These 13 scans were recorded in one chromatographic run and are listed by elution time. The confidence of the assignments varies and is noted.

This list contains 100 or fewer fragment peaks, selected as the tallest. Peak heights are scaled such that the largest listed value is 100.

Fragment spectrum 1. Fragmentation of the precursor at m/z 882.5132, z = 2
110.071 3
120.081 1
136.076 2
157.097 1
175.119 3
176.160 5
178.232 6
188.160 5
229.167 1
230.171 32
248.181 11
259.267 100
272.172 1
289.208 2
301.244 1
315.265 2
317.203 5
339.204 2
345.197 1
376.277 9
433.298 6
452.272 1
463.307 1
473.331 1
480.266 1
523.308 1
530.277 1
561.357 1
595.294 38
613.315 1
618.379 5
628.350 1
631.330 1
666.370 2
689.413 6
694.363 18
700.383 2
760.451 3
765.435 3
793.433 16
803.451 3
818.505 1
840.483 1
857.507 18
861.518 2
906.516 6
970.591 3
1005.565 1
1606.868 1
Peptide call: [TMT6plex]-SYDVVIPAAGQGK[TMT6plex] via the M+1 peak
Match probability: 99%
Modified residues: a TMT 6/10/11-plex tag on the N-terminus and a TMT 6/10/11-plex tag on K13 | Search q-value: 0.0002
Peak annotations: 376.277 (y1); 433.298 (y2); 561.357 (y3); 618.379 (y4); 689.413 (y5); 760.451 (y6); 857.507 (y7); 970.591 (y8); 317.203 (b1); 480.266 (b2); 595.294 (b3); 694.363 (b4); 793.433 (b5); 906.516 (b6); 840.483 (y7-NH3); 289.208 (a1); 452.272 (a2); 666.370 (a4); 765.435 (a5); 136.076 (imm(Y)); 230.171 (tag ion)

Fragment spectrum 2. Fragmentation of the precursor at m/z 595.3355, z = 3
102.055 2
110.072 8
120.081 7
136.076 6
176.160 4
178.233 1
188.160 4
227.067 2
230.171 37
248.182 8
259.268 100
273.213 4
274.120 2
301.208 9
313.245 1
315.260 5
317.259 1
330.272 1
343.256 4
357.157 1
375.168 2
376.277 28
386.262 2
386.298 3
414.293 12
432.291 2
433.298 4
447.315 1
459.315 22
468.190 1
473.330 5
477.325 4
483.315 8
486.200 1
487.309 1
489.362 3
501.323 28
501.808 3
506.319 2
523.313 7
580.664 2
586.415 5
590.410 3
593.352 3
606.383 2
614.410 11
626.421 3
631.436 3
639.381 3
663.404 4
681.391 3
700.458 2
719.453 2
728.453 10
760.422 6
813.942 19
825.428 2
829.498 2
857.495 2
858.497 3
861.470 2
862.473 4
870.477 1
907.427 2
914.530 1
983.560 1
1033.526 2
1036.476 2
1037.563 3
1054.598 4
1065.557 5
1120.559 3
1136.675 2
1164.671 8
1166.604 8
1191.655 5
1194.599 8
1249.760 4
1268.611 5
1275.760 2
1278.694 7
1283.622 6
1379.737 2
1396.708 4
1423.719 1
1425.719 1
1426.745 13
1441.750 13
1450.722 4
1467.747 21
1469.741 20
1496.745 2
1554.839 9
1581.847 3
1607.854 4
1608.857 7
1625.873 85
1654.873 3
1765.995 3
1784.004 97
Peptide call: [TMT6plex]-LYSHAIEEITK[TMT6plex] with a sodium ion in place of a proton (+21.982 Da) (unlocalised)
Match probability: 90%
Peak annotations: 376.277 (y1); 477.325 (y2); 590.410 (y3); 719.453 (y4); 870.477 (y5); 983.560 (y6); 1054.598 (y7); 1191.655 (y8); 1278.694 (y9); 1441.750 (y10); 343.256 (b1); 506.319 (b2); 593.352 (b3); 914.530 (b6); 1065.557 (b7); 1194.599 (b8); 459.315 (y2-H2O); 315.260 (a1); 1037.563 (a7); 1166.604 (a8); 1784.004 (precursor); 102.055 (imm(E)); 110.072 (imm(H)); 136.076 (imm(Y)); 230.171 (tag ion)

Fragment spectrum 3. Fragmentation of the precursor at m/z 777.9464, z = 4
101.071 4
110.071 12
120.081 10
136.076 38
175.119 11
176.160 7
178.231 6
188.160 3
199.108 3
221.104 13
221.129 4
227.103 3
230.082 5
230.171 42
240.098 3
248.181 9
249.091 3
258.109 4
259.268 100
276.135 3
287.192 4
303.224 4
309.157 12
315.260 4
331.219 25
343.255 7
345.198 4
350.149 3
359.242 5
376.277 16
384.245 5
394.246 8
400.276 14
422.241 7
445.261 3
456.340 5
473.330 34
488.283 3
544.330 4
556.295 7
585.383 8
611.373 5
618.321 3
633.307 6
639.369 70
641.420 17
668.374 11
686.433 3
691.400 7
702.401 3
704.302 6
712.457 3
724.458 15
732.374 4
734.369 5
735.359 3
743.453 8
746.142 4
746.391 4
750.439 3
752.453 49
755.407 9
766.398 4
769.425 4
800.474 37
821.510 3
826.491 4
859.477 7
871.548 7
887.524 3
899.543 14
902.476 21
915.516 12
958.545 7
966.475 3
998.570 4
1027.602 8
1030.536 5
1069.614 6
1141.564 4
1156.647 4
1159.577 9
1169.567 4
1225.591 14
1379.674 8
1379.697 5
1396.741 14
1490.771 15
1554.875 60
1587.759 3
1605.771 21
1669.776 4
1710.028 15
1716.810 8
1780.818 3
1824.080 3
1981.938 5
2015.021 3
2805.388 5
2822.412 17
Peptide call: [TMT6plex]-LIETGGVQEQNPEELK[TMT6plex]TAAPAPK[TMT6plex] via the M+1 peak
Match probability: 95%
Modified residues: a TMT 6/10/11-plex tag on the N-terminus, a TMT 6/10/11-plex tag on K16 and a TMT 6/10/11-plex tag on K23 | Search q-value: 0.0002
Peak annotations: 376.277 (y1); 473.330 (y2); 641.420 (y4); 712.457 (y5); 1710.028 (y12); 1824.080 (y13); 343.255 (b1); 456.340 (b2); 585.383 (b3); 686.433 (b4); 743.453 (b5); 800.474 (b6); 899.543 (b7); 1027.602 (b8); 1156.647 (b9); 315.260 (a1); 871.548 (a7); 101.071 (imm(Q)); 230.171 (tag ion)

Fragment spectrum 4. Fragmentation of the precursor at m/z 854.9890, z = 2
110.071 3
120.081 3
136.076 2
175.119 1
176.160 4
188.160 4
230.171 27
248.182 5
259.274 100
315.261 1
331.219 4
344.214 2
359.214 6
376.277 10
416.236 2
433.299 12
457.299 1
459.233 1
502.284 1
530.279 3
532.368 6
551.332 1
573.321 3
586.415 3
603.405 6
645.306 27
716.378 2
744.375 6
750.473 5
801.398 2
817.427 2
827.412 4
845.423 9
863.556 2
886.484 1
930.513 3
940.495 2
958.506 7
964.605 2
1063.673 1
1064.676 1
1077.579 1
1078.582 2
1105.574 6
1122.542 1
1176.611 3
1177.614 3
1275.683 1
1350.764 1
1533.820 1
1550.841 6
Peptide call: [TMT6plex]-EGNDVTLFAVGK[TMT6plex] via the M+1 peak
Match probability: 99%
Modified residues: a TMT 6/10/11-plex tag on the N-terminus and a TMT 6/10/11-plex tag on K12 | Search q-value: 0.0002
Peak annotations: 376.277 (y1); 433.299 (y2); 532.368 (y3); 603.405 (y4); 750.473 (y5); 863.556 (y6); 964.605 (y7); 1063.673 (y8); 359.214 (b1); 416.236 (b2); 530.279 (b3); 645.306 (b4); 744.375 (b5); 845.423 (b6); 958.506 (b7); 1105.574 (b8); 1176.611 (b9); 1275.683 (b10); 827.412 (b6-H2O); 940.495 (b7-H2O); 331.219 (a1); 502.284 (a3); 716.378 (a5); 817.427 (a6); 930.513 (a7); 1077.579 (a8); 120.081 (imm(F)); 230.171 (tag ion); 1064.676 (y8 13C); 1078.582 (a8 13C); 1177.614 (b9 13C)

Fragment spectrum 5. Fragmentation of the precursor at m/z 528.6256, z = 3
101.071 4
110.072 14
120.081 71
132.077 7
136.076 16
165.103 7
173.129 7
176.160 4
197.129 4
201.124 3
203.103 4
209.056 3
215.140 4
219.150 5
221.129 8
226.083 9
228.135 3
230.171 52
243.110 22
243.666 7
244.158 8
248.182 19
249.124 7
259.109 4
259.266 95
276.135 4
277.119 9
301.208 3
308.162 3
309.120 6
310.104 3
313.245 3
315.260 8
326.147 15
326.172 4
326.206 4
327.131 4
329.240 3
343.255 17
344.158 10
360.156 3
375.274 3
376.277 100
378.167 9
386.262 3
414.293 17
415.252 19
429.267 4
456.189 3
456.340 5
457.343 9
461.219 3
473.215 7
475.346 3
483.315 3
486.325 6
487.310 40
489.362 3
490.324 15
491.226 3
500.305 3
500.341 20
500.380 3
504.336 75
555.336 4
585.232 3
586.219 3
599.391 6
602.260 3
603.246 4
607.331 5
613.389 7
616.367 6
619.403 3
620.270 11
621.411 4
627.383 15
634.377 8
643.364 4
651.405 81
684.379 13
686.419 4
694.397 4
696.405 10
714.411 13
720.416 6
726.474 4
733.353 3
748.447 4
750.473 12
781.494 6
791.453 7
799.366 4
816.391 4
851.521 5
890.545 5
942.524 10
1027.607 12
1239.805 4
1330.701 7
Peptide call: NQTFELTVFQK[TMT6plex]
Match probability: 99%
Modified residues: a TMT 6/10/11-plex tag on K11 | Mass error: -0.5 ppm | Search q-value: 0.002
Peak annotations: 376.277 (y1); 504.336 (y2); 651.405 (y3); 326.206 (y3²⁺); 750.473 (y4); 851.521 (y5); 243.110 (b2); 344.158 (b3); 491.226 (b4); 620.270 (b5); 733.353 (b6); 486.325 (y2-H2O); 487.310 (y2-NH3); 244.158 (y2-NH3²⁺); 634.377 (y3-NH3); 226.083 (b2-NH3); 326.147 (b3-H2O); 327.131 (b3-NH3); 473.215 (b4-H2O); 602.260 (b5-H2O); 603.246 (b5-NH3); 816.391 (b7-H2O); 173.129 (int. TV-CO); 197.129 (int. LT-H2O); 201.124 (int. TV); 215.140 (int. LT); 221.129 (int. TF-CO); 249.124 (int. TF); 259.109 (int. FE-H2O); 276.135 (int. FQ); 277.119 (int. FE); 360.156 (int. TFE-H2O); 378.167 (int. TFE); 101.071 (imm(Q)); 120.081 (imm(F)); 230.171 (tag ion)

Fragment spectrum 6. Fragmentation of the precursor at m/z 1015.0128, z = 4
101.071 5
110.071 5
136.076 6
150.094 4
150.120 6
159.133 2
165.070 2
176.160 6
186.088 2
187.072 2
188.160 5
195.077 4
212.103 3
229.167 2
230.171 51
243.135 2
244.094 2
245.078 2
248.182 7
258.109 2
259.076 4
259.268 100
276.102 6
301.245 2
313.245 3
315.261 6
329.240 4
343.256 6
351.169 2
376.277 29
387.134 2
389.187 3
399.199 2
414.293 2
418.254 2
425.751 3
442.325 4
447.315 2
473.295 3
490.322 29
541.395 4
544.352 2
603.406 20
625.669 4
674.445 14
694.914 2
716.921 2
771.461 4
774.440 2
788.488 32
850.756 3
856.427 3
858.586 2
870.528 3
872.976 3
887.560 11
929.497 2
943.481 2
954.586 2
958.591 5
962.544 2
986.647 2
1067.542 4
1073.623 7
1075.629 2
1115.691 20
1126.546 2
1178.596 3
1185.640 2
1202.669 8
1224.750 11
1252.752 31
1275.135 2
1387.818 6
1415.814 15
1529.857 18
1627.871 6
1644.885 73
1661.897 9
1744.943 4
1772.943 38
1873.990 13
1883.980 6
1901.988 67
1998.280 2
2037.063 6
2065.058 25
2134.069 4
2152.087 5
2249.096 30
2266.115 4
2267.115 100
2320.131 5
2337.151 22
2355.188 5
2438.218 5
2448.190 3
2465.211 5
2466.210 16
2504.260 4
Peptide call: [TMT6plex]-IASK[TMT6plex]QEHYNDQEYSDAQM[Oxidation]QLEDAVNALNK[TMT6plex] via the M+1 peak
Match probability: 98%
Modified residues: a TMT 6/10/11-plex tag on the N-terminus, a TMT 6/10/11-plex tag on K4, oxidation on M18 and a TMT 6/10/11-plex tag on K29 | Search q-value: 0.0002
Peak annotations: 376.277 (y1); 490.322 (y2); 603.406 (y3); 674.445 (y4); 788.488 (y5); 887.560 (y6); 958.591 (y7); 1073.623 (y8); 1202.669 (y9); 343.256 (b1); 414.293 (b2); 858.586 (b4); 986.647 (b5); 1115.691 (b6); 1252.752 (b7); 418.254 (b7³⁺); 1415.814 (b8); 1529.857 (b9); 1644.885 (b10); 1772.943 (b11); 1901.988 (b12); 2065.058 (b13); 2152.087 (b14); 2267.115 (b15); 2466.210 (b17); 473.295 (y2-NH3); 771.461 (y5-NH3); 870.528 (y6-NH3); 1185.640 (y9-NH3); 2266.115 (y18-H2O); 1627.871 (b10-NH3); 1883.980 (b12-H2O); 2134.069 (b14-H2O); 1067.542 (b14-H2O²⁺); 2249.096 (b15-H2O); 2320.131 (b16-H2O); 2448.190 (b17-H2O); 315.261 (a1); 1224.750 (a7); 1387.818 (a8); 1744.943 (a11); 1873.990 (a12); 2037.063 (a13); 2438.218 (a17); 186.088 (int. NA); 187.072 (int. DA); 243.135 (int. LE); 244.094 (int. DQ); 245.078 (int. ED); 258.109 (int. QE); 276.102 (int. QM[Oxidation]); 389.187 (int. M[Oxidation]QL); 101.071 (imm(Q)); 110.071 (imm(H)); 136.076 (imm(Y)); 230.171 (tag ion)

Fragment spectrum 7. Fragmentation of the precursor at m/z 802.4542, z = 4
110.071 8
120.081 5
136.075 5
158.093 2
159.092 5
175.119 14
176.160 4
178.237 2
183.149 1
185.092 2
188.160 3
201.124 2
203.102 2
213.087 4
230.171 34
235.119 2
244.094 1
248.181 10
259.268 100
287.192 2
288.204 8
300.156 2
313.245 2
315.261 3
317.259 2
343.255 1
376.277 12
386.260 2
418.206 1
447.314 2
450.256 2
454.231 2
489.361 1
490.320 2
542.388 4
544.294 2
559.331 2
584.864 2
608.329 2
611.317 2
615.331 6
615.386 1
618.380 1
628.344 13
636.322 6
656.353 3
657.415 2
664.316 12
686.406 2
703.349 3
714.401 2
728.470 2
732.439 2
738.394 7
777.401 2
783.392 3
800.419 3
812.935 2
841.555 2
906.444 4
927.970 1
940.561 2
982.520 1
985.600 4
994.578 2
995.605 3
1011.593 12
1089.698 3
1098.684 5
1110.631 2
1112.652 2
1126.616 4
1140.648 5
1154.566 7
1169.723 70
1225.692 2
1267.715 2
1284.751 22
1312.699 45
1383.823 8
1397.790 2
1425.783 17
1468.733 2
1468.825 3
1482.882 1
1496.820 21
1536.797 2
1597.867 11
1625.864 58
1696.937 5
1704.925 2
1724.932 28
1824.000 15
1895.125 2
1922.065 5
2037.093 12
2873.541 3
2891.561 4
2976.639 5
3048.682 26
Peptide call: [TMT6plex]-GYGEFK[TMT6plex]GDLAEVVVN[Deamidated]ALK[TMT6plex]PIQDR
Match probability: 99%
Modified residues: a TMT 6/10/11-plex tag on the N-terminus, a TMT 6/10/11-plex tag on K6, deamidation on N15 and a TMT 6/10/11-plex tag on K18 | Mass error: -2.4 ppm | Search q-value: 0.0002
Peak annotations: 175.119 (y1); 418.206 (y3); 628.344 (y5); 985.600 (y6); 1098.684 (y7); 1169.723 (y8); 1284.751 (y9); 1383.823 (y10); 1482.882 (y11); 1895.125 (y15); 287.192 (b1); 450.256 (b2); 636.322 (b4); 783.392 (b5); 1140.648 (b6); 1312.699 (b8); 1425.783 (b9); 1496.820 (b10); 1625.864 (b11); 1724.932 (b12); 1824.000 (b13); 158.093 (y1-NH3); 611.317 (y5-NH3); 1267.715 (y9-NH3); 608.329 (a4); 1112.652 (a6); 1397.790 (a9); 1468.825 (a10); 1597.867 (a11); 1696.937 (a12); 244.094 (int. QD); 300.156 (int. DLA); 454.231 (int. PIQD); 542.388 (int. ALK[TMT6plex]); 657.415 (int. N[Deamidated]ALK[TMT6plex]); 120.081 (imm(F)); 136.075 (imm(Y)); 230.171 (tag ion)

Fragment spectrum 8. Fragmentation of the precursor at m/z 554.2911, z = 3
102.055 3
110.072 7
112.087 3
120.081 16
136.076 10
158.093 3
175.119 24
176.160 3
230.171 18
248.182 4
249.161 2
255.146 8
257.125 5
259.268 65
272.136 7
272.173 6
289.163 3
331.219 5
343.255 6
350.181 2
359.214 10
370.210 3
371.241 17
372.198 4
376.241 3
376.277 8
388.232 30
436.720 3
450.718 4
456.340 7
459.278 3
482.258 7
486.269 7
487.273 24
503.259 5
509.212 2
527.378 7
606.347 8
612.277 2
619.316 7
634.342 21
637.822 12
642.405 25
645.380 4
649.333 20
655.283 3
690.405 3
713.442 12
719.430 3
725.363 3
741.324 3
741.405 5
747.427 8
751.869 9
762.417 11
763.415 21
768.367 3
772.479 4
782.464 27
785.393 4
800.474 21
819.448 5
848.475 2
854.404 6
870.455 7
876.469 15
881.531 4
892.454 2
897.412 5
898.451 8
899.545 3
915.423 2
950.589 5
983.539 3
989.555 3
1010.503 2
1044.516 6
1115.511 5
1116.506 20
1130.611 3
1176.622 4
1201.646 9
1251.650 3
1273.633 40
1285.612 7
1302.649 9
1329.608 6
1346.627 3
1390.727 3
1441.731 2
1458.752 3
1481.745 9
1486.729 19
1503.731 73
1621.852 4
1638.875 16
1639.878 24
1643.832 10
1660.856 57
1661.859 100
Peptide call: [TMT6plex]-EQFIEIFDVNR and a sodium ion in place of a proton (+21.982 Da), position not fixed by the fragments
Match probability: 90%
Peak annotations: 175.119 (y1); 289.163 (y2); 388.232 (y3); 503.259 (y4); 763.415 (y6); 1302.649 (y10); 359.214 (b1); 487.273 (b2); 634.342 (b3); 747.427 (b4); 898.451 (b5); 1273.633 (b8); 158.093 (y1-NH3); 272.136 (y2-NH3); 897.412 (y7-NH3); 1010.503 (y8-NH3); 1285.612 (y10-NH3); 331.219 (a1); 459.278 (a2); 606.347 (a3); 719.430 (a4); 870.455 (a5); 1660.856 (precursor); 102.055 (imm(E)); 112.087 (imm(R-NH3)); 120.081 (imm(F)); 230.171 (tag ion); 1661.859 (precursor 13C)

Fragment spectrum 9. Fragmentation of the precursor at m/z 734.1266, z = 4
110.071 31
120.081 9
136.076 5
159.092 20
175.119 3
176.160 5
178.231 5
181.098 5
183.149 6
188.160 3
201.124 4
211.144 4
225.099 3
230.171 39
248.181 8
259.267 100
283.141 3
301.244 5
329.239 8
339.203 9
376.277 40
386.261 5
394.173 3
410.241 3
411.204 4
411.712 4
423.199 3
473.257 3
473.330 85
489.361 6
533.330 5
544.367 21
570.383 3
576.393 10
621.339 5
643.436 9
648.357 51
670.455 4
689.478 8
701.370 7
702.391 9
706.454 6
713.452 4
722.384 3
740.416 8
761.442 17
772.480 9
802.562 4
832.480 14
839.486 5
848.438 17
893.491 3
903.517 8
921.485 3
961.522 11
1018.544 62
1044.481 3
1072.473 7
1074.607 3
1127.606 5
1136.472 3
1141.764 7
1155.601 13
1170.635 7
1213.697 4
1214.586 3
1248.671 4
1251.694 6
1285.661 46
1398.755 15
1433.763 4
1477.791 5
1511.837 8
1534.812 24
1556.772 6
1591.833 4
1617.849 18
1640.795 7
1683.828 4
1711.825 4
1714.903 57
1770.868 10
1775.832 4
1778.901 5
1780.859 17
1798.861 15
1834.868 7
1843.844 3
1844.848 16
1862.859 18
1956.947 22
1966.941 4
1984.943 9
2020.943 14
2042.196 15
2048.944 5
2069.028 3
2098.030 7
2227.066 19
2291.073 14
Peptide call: [TMT6plex]-VGFDIAADHPM[Oxidation]GPEASWLEVAPK[TMT6plex] with a sodium ion in place of a proton (+21.982 Da) (unlocalised)
Match probability: 90%
Peak annotations: 376.277 (y1); 473.330 (y2); 544.367 (y3); 643.436 (y4); 772.480 (y5); 1477.791 (y11); 1534.812 (y12); 1778.901 (y14); 329.239 (b1); 386.261 (b2); 533.330 (b3); 648.357 (b4); 761.442 (b5); 832.480 (b6); 903.517 (b7); 1018.544 (b8); 1155.601 (b9); 1775.832 (b15); 1862.859 (b16); 2048.944 (b17); 2291.073 (b19); 1617.849 (y13-CH4SO); 1714.903 (y14-CH4SO); 1640.795 (b14-CH4SO); 1711.825 (b15-CH4SO); 1798.861 (b16-CH4SO); 1844.848 (b16-H2O); 1984.943 (b17-CH4SO); 2098.030 (b18-CH4SO); 2227.066 (b19-CH4SO); 301.244 (a1); 1127.606 (a9); 1834.868 (a16); 2020.943 (a17); 110.071 (imm(H)); 120.081 (imm(F)); 159.092 (imm(W)); 230.171 (tag ion)

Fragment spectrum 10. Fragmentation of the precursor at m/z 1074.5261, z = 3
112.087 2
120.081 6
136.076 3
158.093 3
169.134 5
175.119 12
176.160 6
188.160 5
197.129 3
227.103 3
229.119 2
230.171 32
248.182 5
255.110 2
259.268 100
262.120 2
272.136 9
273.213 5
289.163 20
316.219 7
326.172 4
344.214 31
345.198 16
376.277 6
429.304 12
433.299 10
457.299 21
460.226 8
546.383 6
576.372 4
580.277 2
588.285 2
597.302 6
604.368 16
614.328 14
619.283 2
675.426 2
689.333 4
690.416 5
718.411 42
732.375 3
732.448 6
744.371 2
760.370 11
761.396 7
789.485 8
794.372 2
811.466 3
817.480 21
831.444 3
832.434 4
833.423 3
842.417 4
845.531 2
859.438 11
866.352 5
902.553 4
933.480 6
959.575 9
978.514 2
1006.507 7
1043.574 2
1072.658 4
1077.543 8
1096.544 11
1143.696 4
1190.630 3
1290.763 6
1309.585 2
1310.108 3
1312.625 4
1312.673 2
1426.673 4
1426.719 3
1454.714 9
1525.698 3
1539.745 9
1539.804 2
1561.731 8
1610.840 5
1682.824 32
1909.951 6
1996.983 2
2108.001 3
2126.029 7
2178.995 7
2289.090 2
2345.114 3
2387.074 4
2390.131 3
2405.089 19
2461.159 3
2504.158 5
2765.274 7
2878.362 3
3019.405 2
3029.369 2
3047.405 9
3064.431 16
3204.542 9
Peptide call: [TMT6plex]-NLFNVPETSSNLDINSEYTAFPVENR + a sodium ion in place of a proton (+21.982 Da) (site open)
Match probability: 90%
Peak annotations: 175.119 (y1); 289.163 (y2); 614.328 (y5); 761.396 (y6); 832.434 (y7); 933.480 (y8); 1096.544 (y9); 1312.625 (y11); 1426.673 (y12); 1539.745 (y13); 2178.995 (y19); 2405.089 (y21); 2504.158 (y22); 2765.274 (y24); 2878.362 (y25); 344.214 (b1); 457.299 (b2); 604.368 (b3); 718.411 (b4); 817.480 (b5); 1043.574 (b7); 1682.824 (b13); 1909.951 (b15); 1996.983 (b16); 2126.029 (b17); 2289.090 (b18); 2390.131 (b19); 2461.159 (b20); 158.093 (y1-NH3); 272.136 (y2-NH3); 597.302 (y5-NH3); 744.371 (y6-NH3); 2387.074 (y21-H2O); 2108.001 (b17-H2O); 316.219 (a1); 429.304 (a2); 576.372 (a3); 690.416 (a4); 789.485 (a5); 169.134 (int. VP-CO); 197.129 (int. VP); 227.103 (int. PE); 229.119 (int. VE); 262.120 (int. FN); 326.172 (int. VPE); 112.087 (imm(R-NH3)); 120.081 (imm(F)); 136.076 (imm(Y)); 230.171 (tag ion)

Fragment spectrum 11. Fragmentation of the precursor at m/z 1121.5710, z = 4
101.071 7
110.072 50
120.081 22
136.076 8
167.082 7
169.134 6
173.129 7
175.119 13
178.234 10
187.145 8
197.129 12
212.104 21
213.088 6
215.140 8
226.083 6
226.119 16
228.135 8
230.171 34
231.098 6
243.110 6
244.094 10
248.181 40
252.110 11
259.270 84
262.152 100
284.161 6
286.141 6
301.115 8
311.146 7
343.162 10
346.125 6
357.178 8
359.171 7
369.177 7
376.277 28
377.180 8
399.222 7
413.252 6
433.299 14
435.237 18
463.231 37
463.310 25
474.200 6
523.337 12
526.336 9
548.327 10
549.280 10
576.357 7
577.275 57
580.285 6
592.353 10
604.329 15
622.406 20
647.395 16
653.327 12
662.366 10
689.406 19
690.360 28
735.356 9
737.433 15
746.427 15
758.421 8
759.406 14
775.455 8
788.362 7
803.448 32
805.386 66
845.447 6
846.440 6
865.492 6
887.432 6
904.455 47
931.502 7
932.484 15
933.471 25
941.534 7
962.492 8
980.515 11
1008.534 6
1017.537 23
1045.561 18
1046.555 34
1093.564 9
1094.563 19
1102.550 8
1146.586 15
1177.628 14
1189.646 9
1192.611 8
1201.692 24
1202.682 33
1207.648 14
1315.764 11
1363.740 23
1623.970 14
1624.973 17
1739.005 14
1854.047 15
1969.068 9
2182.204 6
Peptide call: [TMT6plex]-GM[Oxidation]ANEGVFLPPSQFEGLFLSTAHTDEDIENTIQAAEK[TMT6plex] via the M+2 peak
Match probability: 55%
Peak annotations: 376.277 (y1); 576.357 (y3); 647.395 (y4); 775.455 (y5); 758.421 (y5-NH3); 1146.586 (b9-H2O); 101.071 (imm(Q)); 110.072 (imm(H)); 120.081 (imm(F)); 230.171 (tag ion)

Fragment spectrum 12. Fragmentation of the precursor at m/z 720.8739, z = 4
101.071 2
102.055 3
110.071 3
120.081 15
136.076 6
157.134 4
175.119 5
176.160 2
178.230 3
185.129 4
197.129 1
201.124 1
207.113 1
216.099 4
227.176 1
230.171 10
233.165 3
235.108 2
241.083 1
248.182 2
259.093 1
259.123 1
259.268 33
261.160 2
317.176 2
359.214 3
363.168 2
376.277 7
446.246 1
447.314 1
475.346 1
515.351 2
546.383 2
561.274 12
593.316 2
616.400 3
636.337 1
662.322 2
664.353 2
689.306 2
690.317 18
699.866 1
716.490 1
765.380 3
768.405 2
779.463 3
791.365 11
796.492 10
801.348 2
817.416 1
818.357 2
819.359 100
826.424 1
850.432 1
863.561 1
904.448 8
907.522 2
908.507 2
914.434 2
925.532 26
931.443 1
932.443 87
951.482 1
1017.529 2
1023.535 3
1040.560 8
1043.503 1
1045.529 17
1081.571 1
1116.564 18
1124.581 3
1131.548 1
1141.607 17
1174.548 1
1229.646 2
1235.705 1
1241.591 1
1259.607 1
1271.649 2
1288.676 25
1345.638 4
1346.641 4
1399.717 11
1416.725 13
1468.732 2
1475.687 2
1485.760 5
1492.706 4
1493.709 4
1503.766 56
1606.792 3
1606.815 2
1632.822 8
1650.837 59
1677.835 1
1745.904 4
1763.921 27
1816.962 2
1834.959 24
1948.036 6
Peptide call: [TMT6plex]-ESDEELLALFSQFTDEYTK[TMT6plex]R via the M+1 peak
Match probability: 99%
Modified residues: a TMT 6/10/11-plex tag on the N-terminus and a TMT 6/10/11-plex tag on K19 | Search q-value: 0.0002
Peak annotations: 175.119 (y1); 796.492 (y4); 925.532 (y5); 1040.560 (y6); 1141.607 (y7); 1288.676 (y8); 1416.725 (y9); 1503.766 (y10); 1650.837 (y11); 1763.921 (y12); 1834.959 (y13); 1948.036 (y14); 359.214 (b1); 446.246 (b2); 561.274 (b3); 690.317 (b4); 819.359 (b5); 932.443 (b6); 1045.529 (b7); 1116.564 (b8); 1229.646 (b9); 515.351 (y2-NH3); 616.400 (y3-NH3); 779.463 (y4-NH3); 907.522 (y5-H2O); 908.507 (y5-NH3); 1023.535 (y6-NH3); 1124.581 (y7-NH3); 1271.649 (y8-NH3); 1399.717 (y9-NH3); 699.866 (y9-H2O²⁺); 1485.760 (y10-H2O); 1632.822 (y11-H2O); 817.416 (y11-NH3²⁺); 1745.904 (y12-H2O); 1816.962 (y13-H2O); 801.348 (b5-H2O); 914.434 (b6-H2O); 662.322 (a4); 791.365 (a5); 904.448 (a6); 1017.529 (a7); 157.134 (int. LA-CO); 185.129 (int. LA); 207.113 (int. FS-CO); 216.099 (int. SQ); 227.176 (int. LL); 233.165 (int. LF-CO); 235.108 (int. FS); 241.083 (int. EE-H2O); 259.093 (int. EE); 261.160 (int. LF); 363.168 (int. FSQ); 101.071 (imm(Q)); 102.055 (imm(E)); 120.081 (imm(F)); 136.076 (imm(Y)); 230.171 (tag ion)

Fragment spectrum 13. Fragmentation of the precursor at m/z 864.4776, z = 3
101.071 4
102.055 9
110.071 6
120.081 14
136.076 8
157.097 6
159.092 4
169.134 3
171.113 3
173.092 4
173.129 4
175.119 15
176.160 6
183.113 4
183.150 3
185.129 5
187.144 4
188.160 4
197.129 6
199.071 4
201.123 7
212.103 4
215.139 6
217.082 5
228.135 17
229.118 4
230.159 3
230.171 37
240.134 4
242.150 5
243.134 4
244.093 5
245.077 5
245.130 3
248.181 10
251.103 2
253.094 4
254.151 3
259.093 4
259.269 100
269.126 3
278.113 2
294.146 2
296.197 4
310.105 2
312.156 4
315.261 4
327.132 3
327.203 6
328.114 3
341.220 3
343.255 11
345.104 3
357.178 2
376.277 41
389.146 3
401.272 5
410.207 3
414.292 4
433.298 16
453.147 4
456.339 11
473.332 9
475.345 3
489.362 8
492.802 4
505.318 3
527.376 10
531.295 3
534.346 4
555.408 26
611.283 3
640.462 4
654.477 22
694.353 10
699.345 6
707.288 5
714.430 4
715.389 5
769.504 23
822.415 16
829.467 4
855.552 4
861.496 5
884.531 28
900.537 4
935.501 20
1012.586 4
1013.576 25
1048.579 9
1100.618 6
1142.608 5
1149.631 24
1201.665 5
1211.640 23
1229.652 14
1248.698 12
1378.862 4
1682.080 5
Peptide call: [TMT6plex]-ILVVDDEESIVTLLQYNLER via the M+1 peak
Match probability: 99%
Modified residues: a TMT 6/10/11-plex tag on the N-terminus | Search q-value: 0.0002
Peak annotations: 175.119 (y1); 531.295 (y4); 694.353 (y5); 822.415 (y6); 935.501 (y7); 1048.579 (y8); 1149.631 (y9); 1248.698 (y10); 343.255 (b1); 456.339 (b2); 555.408 (b3); 654.477 (b4); 769.504 (b5); 884.531 (b6); 1013.576 (b7); 1142.608 (b8); 1229.652 (b9); 1211.640 (b9-H2O); 315.261 (a1); 357.178 (int. NLE); 101.071 (imm(Q)); 102.055 (imm(E)); 136.076 (imm(Y)); 230.171 (tag ion)

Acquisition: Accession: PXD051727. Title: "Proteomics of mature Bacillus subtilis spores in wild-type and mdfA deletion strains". The sample analysed here came from Bacillus subtilis PY79. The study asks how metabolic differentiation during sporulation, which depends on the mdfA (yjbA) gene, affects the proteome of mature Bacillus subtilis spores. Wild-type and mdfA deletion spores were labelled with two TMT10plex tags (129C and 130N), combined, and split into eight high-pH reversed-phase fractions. Sample details: strain: PY79; material: mature spores; extract: high pH reversed-phase peptide fraction; fraction: 4. The sample was digested using trypsin. The mass spectrometer was Orbitrap Fusion.